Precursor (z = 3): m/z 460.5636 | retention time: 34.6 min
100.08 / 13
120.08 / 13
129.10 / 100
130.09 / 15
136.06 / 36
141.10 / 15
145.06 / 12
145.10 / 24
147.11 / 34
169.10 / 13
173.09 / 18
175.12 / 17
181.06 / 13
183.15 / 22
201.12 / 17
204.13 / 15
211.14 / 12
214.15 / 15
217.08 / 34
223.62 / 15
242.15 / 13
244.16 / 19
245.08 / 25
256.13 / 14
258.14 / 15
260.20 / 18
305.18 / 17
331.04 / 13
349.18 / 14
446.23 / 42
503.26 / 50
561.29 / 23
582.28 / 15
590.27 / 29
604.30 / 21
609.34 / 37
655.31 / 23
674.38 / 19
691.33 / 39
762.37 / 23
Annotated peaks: 175.12 (y_1), 349.18 (y_3), 446.23 (y_4), 223.62 (y_4^2+), 503.26 (y_5), 604.30 (y_6), 691.33 (y_7), 762.37 (y_8), 173.09 (b_2), 256.13 (b_3-H2O), 145.10 (a_2), 258.14 (int SVA)
Matches:
1. ATTASSVASTGPSSR (confident, 99%)
Modifications: none
Formula: C54H94N18O24
Theoretical neutral mass: 1378.6688 Da
Mass error: +0.1 ppm

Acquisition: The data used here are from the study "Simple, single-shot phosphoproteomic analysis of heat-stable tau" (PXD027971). The study covers Macaca mulatta and Rattus norvegicus. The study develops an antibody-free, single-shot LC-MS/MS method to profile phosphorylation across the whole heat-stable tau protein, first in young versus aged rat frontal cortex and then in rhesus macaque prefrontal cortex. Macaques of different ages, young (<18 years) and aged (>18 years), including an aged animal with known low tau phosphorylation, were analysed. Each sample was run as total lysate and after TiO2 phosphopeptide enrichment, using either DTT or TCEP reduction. Experimental condition: material: dorsolateral prefrontal cortex; time: 28.6 years of age; age group: aged; extract: heat-stable fraction, total lysate (unenriched). Protease used: trypsin. What were the spectra measured on? Q Exactive.